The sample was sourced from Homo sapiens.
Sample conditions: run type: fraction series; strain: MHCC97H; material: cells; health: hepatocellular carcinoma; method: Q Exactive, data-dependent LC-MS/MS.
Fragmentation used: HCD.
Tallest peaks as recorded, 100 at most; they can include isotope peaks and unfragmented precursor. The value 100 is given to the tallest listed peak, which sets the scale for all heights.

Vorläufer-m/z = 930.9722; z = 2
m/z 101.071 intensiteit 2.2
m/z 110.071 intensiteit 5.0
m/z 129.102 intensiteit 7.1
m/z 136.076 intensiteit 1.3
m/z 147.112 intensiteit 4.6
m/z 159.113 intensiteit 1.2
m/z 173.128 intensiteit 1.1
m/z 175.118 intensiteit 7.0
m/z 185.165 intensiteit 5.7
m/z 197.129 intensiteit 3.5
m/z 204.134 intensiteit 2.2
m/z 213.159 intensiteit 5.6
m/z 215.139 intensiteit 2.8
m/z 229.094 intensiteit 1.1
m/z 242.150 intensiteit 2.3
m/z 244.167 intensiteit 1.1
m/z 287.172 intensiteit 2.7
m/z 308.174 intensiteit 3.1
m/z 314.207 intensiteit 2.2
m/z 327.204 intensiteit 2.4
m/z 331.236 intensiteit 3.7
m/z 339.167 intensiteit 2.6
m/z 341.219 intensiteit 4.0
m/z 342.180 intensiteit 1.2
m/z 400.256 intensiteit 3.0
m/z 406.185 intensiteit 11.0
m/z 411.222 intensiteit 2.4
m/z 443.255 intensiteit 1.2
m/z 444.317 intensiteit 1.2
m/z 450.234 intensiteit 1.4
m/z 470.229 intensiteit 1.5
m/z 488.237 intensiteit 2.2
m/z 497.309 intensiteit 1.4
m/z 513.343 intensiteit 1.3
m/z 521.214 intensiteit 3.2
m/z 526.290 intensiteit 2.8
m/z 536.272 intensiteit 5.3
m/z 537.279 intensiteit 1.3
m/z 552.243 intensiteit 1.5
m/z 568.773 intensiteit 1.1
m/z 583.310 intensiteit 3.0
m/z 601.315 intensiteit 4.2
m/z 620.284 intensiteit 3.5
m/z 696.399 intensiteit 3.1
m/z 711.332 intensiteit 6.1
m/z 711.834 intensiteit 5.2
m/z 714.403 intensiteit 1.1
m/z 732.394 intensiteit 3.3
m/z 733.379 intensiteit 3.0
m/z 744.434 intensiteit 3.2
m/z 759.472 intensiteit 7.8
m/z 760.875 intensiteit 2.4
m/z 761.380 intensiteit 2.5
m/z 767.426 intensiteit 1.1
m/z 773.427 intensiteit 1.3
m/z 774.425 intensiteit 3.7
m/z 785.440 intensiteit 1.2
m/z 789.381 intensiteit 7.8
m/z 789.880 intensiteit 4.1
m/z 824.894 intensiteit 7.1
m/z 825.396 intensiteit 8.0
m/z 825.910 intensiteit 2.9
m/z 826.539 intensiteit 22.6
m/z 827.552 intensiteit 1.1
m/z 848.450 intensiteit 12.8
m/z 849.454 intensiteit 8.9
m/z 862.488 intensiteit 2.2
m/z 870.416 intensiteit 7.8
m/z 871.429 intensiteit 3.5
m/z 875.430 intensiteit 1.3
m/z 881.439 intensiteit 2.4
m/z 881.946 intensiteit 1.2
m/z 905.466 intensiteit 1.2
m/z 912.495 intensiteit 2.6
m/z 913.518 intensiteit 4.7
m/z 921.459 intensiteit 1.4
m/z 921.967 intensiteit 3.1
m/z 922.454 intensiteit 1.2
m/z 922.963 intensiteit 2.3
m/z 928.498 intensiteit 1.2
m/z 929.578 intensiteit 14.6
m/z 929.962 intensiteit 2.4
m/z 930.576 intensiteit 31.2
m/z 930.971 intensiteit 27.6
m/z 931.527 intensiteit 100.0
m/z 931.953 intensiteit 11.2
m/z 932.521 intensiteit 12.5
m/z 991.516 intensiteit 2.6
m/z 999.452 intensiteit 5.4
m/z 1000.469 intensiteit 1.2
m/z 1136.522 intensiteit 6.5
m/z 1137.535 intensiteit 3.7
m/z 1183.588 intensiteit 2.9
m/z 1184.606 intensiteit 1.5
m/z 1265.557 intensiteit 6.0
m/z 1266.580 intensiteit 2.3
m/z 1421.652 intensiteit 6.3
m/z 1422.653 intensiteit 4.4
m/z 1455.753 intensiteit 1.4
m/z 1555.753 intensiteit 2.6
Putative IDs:
  VLAGVGVEHEHLVDC(cam)AR (0.99)
Mods: carbamidomethylation on C15 | Calculated mass: 1859.9312 Da | Error: -0.7 ppm | Share of listed intensity explained: 33%
Ions assigned: {"175.118": "y1", "406.185": "y3", "521.214": "y4", "620.284": "y5", "733.379": "y6", "870.416": "y7", "999.452": "y8", "1136.522": "y9", "568.773": "y9 2+", "1265.557": "y10", "1421.652": "y12", "711.332": "y12 2+", "760.875": "y13 2+", "789.381": "y14 2+", "824.894": "y15 2+", "881.439": "y16 2+", "213.159": "b2", "341.219": "b4", "497.309": "b6", "862.488": "b9", "991.516": "b10", "1455.753": "b14", "185.165": "a2", "921.967": "precursor-H2O 2+", "930.971": "precursor 2+", "242.150": "internal LAG", "110.071": "Imm-H", "711.834": "y12 2+ 13C", "761.380": "y13 2+ 13C", "789.880": "y14 2+ 13C", "825.396": "y15 2+ 13C", "881.946": "y16 2+ 13C", "1137.535": "y9 13C", "1422.653": "y12 13C"}